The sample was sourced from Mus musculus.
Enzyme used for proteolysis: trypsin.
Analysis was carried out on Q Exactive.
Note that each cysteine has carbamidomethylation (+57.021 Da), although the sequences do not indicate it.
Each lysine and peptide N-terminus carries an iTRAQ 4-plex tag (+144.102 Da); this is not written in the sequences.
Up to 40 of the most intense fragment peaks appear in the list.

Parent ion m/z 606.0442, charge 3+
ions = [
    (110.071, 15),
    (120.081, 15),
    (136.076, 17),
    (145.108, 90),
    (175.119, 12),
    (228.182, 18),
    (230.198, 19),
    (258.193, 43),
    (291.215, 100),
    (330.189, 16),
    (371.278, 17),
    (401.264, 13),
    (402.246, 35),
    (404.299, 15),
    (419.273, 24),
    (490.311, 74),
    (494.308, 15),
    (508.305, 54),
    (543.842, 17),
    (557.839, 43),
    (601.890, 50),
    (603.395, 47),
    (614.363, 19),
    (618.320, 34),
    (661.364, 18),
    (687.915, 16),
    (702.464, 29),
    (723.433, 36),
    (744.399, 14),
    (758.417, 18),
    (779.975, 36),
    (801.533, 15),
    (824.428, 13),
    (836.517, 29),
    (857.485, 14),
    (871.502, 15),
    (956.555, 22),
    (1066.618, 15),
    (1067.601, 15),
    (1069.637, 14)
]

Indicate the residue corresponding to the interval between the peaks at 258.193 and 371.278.
Peak-to-peak difference 113.085; matches leucine or isoleucine (L/I), residue mass 113.084.

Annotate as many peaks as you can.
y1 at 291.215, y2 at 419.273, y3 at 490.311, y4 at 603.395, y5 at 702.464, y6 at 801.533, y8++ at 601.890, y10++ at 687.915, y11++ at 723.433, y12++ at 779.975, b1 at 258.193, b2 at 371.278, b5 at 614.363, b7++ at 508.305, b8++ at 557.839, y2-H2O at 401.264, y2-NH3 at 402.246, a1 at 230.198, cleaved tag at 145.108

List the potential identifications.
{"IIAGDKEVVIAQK": "99%"}